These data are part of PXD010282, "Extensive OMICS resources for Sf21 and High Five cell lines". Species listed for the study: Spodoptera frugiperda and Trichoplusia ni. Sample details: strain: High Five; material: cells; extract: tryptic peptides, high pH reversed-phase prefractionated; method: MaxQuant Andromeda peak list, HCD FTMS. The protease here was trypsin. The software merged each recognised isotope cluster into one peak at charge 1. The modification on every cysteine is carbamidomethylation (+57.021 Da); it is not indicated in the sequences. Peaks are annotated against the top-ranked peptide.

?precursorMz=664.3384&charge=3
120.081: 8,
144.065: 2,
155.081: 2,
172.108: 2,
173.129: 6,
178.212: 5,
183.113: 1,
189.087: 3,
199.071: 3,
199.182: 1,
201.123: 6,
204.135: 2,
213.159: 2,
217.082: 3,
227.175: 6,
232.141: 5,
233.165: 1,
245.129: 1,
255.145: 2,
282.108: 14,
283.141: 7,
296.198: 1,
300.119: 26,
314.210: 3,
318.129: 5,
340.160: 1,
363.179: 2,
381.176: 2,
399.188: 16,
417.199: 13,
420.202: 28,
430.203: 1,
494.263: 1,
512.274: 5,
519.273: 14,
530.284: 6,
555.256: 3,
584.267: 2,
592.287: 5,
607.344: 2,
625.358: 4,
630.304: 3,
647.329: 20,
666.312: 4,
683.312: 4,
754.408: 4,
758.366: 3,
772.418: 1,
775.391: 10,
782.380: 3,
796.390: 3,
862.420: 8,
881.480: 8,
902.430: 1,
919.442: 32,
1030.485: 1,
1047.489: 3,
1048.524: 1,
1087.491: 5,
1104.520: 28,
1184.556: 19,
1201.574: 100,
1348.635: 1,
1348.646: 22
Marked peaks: {"y2 +GR": 232.141, "y3 +M": 363.179, "y4 +G": 420.202, "y5 +V": 519.273, "y6 +Q": 647.329, "y7 +Q": 775.391, "y8 +S": 862.420, "y9 +G": 919.442, "y11 +GQ": 1104.520, "y12 +P": 1201.574, "y13 +F": 1348.646, "b2 +DT": 217.082, "b3 +T": 318.129, "b4 +V": 417.199, "b5 +L": 530.284, "y6-NH3": 630.304, "y7-NH3": 758.366, "y11-NH3": 1087.491, "y12-NH3": 1184.556, "y12-H2O²⁺": 592.287, "y13-NH3²⁺": 666.312, "b2-H2O": 199.071, "b3-H2O": 300.119, "b4-H2O": 399.188, "b5-H2O": 512.274, "b6-H2O": 625.358, "b7-H2O": 772.418, "a2": 189.087, "internal-PG": 155.081, "internal-TV-CO": 173.129, "internal-TV-H2O": 183.113, "internal-LL-CO": 199.182, "internal-TV": 201.123, "internal-VL": 213.159, "internal-LL": 227.175, "internal-FP": 245.129, "internal-PGQ": 283.141, "internal-TVL-H2O": 296.198, "internal-TVL": 314.210, "internal-PGQG": 340.160, "immonium F": 120.081}
Top candidate: DTTVLLFPGQGSQQVGMGR
Conf.: confident, 99%
Calculated monoisotopic mass: 1989.9942 Da; Error: -0.4 ppm; Explained intensity: 87%; From protein: Probable malonyl-CoA-acyl carrier protein transacylase, mitochondrial (LOC113500975, A0A7E5WAP3); Protein positions: 82-100; Species: Trichoplusia ni